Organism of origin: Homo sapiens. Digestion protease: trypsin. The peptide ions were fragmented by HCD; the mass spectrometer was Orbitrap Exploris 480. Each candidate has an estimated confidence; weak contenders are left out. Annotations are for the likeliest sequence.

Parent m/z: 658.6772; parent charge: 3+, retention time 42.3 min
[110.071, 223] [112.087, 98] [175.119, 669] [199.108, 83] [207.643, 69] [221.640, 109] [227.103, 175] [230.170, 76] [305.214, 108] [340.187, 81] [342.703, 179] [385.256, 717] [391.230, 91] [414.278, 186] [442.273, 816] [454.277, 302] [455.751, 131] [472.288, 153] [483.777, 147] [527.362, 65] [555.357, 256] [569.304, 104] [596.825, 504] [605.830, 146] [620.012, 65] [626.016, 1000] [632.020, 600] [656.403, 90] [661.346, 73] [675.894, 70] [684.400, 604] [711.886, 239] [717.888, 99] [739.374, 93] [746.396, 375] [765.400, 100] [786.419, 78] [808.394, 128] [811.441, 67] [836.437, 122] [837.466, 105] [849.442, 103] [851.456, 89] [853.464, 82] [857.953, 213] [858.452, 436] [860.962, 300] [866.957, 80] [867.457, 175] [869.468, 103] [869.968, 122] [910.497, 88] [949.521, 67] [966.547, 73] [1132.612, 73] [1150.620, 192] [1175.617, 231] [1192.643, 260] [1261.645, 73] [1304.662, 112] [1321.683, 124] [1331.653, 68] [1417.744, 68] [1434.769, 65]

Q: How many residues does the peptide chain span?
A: Residue count: 14.

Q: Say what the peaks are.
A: 175.119 y1 +R; 385.256 y3 +PI; 442.273 b1 +(tmtpro)-H; 221.640 b1^2; 555.357 b2 +I; 684.400 b3 +E; 342.703 b3^2; 391.230 b4^2 +P; 910.497 b5 +E; 455.751 b5^2; 711.886 b10^2; 454.277 y4-H3PO4; 569.304 y5-H3PO4; 853.464 y8-H3PO4; 966.547 y9-H3PO4; 483.777 y9-H3PO4^2; 1192.643 y11-H3PO4; 596.825 y11-H3PO4^2; 1321.683 y12-H3PO4; 661.346 y12-H3PO4^2; 1434.769 y13-H3PO4; 717.888 y13-H3PO4^2; 746.396 b11-H3PO4^2; 414.278 a1; 527.362 a2; 656.403 a3; 626.016 parent-H3PO4^3; 199.108 internal EP-CO; 227.103 internal EP; 340.187 internal IEP; 110.071 imm H; 112.087 imm R-NH3; 305.214 tag ion

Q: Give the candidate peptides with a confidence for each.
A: (tmtpro)-HIEPELAGRDS(ph)PIR
Confidence in the match: firm

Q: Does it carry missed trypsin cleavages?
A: Cleavage was missed after R9, for a total of 1.

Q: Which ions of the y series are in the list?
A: y1 and y3.

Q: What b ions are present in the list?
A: b1, b2, b3, b4, b5 and b10.

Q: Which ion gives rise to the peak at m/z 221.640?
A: The ion b1^2 accounts for m/z 221.640: the first residue (H), charge 2+.